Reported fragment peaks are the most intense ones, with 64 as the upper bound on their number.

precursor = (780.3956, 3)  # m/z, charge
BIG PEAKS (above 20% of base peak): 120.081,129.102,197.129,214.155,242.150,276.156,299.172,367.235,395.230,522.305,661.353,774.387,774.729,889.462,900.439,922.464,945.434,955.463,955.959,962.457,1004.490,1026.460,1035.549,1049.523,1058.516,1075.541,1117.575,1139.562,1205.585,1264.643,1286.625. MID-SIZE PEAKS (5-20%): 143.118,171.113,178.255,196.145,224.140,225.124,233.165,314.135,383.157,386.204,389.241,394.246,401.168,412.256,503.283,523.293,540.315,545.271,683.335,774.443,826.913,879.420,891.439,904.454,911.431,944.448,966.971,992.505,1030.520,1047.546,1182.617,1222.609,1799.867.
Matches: none found
Neutral mass: 2338.165 Da

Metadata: Derived from Homo sapiens. The sample: material: cell lysate affinity pull-down; extract: anti-HA pull-down. Enzyme used for proteolysis: Glu-C. Acquired on Orbitrap Fusion Lumos with HCD.